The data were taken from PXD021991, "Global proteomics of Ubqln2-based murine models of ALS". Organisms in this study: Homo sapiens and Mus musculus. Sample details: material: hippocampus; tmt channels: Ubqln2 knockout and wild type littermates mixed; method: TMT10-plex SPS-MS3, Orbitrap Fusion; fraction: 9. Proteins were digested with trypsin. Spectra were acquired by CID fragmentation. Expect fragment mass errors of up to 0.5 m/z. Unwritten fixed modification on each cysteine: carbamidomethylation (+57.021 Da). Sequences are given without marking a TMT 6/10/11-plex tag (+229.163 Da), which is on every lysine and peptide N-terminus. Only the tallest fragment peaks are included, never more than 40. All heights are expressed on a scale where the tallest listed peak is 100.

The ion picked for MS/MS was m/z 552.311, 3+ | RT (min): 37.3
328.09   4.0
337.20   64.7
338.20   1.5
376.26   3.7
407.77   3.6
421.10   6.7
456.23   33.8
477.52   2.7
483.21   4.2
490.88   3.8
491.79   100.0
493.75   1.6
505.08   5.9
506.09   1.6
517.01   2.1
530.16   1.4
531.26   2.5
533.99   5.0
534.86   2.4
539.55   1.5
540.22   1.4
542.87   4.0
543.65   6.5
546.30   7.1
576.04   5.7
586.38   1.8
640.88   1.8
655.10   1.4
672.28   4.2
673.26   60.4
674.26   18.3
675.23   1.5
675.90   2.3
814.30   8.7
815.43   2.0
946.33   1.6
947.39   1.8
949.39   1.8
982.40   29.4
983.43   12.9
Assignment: NVQENPAPAEK
Conf.: 99%
PTMs: only the fixed ones
Monoisotopic mass: 1653.9092 Da
Explained intensity: 86%
Backbone bonds with an ion: 6 of 10
Source protein: Zinc phosphodiesterase ELAC protein 2 (Elac2, Q80Y81)
Location: 462-472
Protein's organism: Mus musculus
Observed mass: 1653.911 Da
Residues the ladder does not order: N1-Q3, E4-N5, P8-A9
Assignments:
- y4^2, 337.20
- y1, 376.26
- b5^2, 407.77
- y6^2, 421.10
- b6^2, 456.23
- b7^2, 491.79
- y2, 505.08
- y2+i, 506.09
- b8-18^2, 531.26
- y8^2, 542.87
- p-18^3, 546.30
- a4, 672.28
- y4, 673.26
- y4+i, 674.26
- b5, 814.30
- b5+i, 815.43
- b7, 982.40
- b7+i, 983.43